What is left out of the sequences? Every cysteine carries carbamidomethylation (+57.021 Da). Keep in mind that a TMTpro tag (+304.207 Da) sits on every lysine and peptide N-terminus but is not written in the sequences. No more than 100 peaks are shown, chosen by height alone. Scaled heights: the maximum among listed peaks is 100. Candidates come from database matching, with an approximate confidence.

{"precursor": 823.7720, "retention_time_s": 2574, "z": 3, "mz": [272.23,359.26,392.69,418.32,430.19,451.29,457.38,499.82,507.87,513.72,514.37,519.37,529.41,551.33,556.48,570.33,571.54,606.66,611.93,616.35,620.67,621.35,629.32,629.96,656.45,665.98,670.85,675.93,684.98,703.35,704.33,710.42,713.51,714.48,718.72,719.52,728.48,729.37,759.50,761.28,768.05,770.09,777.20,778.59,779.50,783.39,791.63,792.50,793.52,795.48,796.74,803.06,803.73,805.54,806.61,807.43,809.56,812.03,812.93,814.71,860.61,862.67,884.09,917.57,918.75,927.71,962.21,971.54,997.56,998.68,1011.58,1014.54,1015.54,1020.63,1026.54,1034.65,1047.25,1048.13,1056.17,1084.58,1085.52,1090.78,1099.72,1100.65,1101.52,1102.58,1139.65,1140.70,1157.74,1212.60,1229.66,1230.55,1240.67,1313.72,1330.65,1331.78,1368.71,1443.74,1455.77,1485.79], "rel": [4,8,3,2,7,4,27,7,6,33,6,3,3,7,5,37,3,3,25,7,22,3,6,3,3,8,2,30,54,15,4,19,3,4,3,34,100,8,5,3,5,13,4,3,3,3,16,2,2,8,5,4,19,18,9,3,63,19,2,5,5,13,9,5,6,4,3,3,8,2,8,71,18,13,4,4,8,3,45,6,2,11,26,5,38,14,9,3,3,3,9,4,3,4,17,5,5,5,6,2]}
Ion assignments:
272.23	y2
359.26	y3
430.19	y4
529.41	y5
616.35	y6
703.35	y7
860.61	y8
917.57	y9
1014.54	y10
507.87	y10++
1101.52	y11
551.33	y11++
1229.66	y12
1330.65	y13
665.98	y13++
1443.74	y14
519.37	b2
656.45	b3
457.38	b6++
1026.54	b7
513.72	b7++
1139.65	b8
570.33	b8++
1240.67	b9
620.67	b9++
1368.71	b10
684.98	b10++
1455.77	b11
728.48	b11++
805.54	b13++
884.09	b14++
927.71	b15++
1020.63	b17++
1056.17	b18++
1099.72	b19++
770.09	y15-H2O++
675.93	b10-H2O++
719.52	b11-H2O++
1011.58	b17-H2O++
1047.25	b18-H2O++
1090.78	b19-H2O++
704.33	y7 13C
1015.54	y10 13C
1102.58	y11 13C
1140.70	b8 13C
1230.55	y12 13C
1331.78	y13 13C
Rank 1: VDHGAEIITQSPGR(cit)SSVASPR (fairly high)
Modified residues: citrullination on R14
Formula: C98[13C]7H174N30[15N]2O36
Monoisotopic mass: 2468.2944 Da
Bond coverage: 16 of 20
Taxon: Homo sapiens
Neutral mass: 2468.294 Da
Order taken from the database: V1-D2, G4-E6, P20-R21

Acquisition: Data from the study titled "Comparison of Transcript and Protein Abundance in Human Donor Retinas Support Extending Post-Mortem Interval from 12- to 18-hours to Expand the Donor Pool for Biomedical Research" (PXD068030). The analysed material came from Homo sapiens. Sample conditions: material: retina (macular punch inferior to fovea); mixed in multiplex: post-mortem interval 12 h and 18 h, 7 donors; fraction: high pH fraction 21% acetonitrile. Peptides were generated by digestion with trypsin. Peptides were fragmented with CID and the spectra were recorded on Orbitrap Eclipse. Fragment masses are of low resolution, good to about 0.5 m/z.